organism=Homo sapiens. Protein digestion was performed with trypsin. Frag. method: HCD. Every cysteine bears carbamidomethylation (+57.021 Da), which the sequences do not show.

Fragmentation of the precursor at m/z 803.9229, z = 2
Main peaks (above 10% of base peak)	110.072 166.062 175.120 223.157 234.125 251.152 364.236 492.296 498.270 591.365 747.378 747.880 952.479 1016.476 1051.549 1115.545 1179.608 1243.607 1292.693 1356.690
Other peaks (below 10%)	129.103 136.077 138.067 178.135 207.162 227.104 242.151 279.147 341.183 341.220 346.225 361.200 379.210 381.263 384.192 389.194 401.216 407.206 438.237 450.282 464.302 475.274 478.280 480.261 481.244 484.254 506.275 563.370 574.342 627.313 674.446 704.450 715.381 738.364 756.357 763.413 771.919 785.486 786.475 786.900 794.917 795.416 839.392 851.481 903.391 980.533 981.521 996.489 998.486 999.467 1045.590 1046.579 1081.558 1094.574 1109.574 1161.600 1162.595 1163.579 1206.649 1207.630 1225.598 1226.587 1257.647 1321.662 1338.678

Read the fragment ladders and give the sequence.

Converting the precursor at m/z 803.9229 (2+) to neutral mass gives 1605.831 Da.

y fragments, read from the C-terminus, starting with one water and one proton (19.018):
y1 175.120: +156.102 = R
y3 401.216: +226.096 = a gap that fits E + P (order open)
y4 498.270: +97.054 = P
y5 627.313: +129.043 = E
y6 756.357: +129.044 = E
y7 903.391: +147.034 = M(+15.99)
y8 1016.476: +113.085 = L/I
y9 1115.545: +99.069 = V
y10 1243.607: +128.062 = Q
y11 1356.690: +113.083 = L/I
The last y ion falls 250.15 short of MH+, which corresponds to a gap that fits H + L/I (order open)

b series read N-terminus first; origin at a proton (1.007):
b2 251.152: +250.145 = a gap that fits H + L/I (order open)
b3 364.236: +113.084 = L/I
b4 492.296: +128.060 = Q
b5 591.365: +99.069 = V
b6 704.450: +113.085 = L/I
b7 851.481: +147.031 = M(+15.99)
b8 980.533: +129.052 = E
b9 1109.574: +129.041 = E

Reading, N- to C-terminus: [250.145 Da]LQVLM[+15.9949]EEP[226.096 Da]R (unresolved stretches are given as masses). Each L may be isoleucine.

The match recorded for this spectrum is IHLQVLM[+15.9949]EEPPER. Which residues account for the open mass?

The gap of 250.145 is IH, calculated 250.143.
The gap of 226.096 is PE, calculated 226.095.
The peptide's calculated mass is 1605.818 Da.

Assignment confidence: 0.99
Peaks accounted for:
  175.12 y1
  401.22 y3
  498.27 y4
  627.31 y5
  756.36 y6
  903.39 y7
  1016.48 y8
  1115.55 y9
  1243.61 y10
  1356.69 y11
  747.38 y12^2+
  251.15 b2
  364.24 b3
  492.30 b4
  591.37 b5
  704.45 b6
  851.48 b7
  980.53 b8
  1109.57 b9
  384.19 y3-NH3
  480.26 y4-H2O
  481.24 y4-NH3
  839.39 y7-CH4SO
  952.48 y8-CH4SO
  1051.55 y9-CH4SO
  1179.61 y10-CH4SO
  1225.60 y10-H2O
  1226.59 y10-NH3
  1292.69 y11-CH4SO
  1338.68 y11-H2O
  715.38 y12-CH4SO^2+
  346.23 b3-H2O
  475.27 b4-NH3
  574.34 b5-NH3
  223.16 a2
  464.30 a4
  563.37 a5
  771.92 p-CH4SO^2+
  794.92 p-H2O^2+
  227.10 int(EP)
  242.15 int(LQ)
  341.22 int(LQV)
  379.21 int(HLQ)
  478.28 int(HLQV)
  110.07 imm. H
  747.88 y12^2+ iso1
  795.42 p-H2O^2+ iso1